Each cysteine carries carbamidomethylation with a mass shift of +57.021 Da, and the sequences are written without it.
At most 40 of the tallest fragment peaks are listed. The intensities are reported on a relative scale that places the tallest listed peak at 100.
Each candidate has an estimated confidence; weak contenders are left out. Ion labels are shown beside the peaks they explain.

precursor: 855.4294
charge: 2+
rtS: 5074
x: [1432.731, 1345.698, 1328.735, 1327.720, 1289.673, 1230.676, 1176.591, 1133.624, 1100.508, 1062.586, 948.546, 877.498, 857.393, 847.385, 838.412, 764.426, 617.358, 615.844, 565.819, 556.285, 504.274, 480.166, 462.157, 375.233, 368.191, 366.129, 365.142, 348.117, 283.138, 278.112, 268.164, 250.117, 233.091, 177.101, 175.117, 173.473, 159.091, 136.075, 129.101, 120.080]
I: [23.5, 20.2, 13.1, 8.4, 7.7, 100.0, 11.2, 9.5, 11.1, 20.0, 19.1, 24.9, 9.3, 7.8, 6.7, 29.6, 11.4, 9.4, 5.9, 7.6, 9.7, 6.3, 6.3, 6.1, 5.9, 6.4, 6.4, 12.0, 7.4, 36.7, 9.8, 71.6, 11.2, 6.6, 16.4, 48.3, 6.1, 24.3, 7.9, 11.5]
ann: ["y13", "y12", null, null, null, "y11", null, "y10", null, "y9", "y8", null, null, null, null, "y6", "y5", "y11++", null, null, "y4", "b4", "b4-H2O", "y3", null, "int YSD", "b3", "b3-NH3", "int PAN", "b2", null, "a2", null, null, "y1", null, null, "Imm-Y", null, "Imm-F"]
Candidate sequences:
1) NYSDPANALFLESIR [99%]
Modified residues: none
Chemical formula: C76H116N20O25
Calculated monoisotopic mass: 1708.8420 Da
Mass error: +1.3 ppm
Cleavages seen: 11 of 14
Observed mass: 1708.844 Da

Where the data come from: The sample was prepared from Labeo rohita. Sample details: material: intestine tissue; treatment: vehicle (PBS injection); time: 48 hours post infection. The proteins had been digested by trypsin. The fragmentation method was HCD, and the measurements were made on Orbitrap Fusion.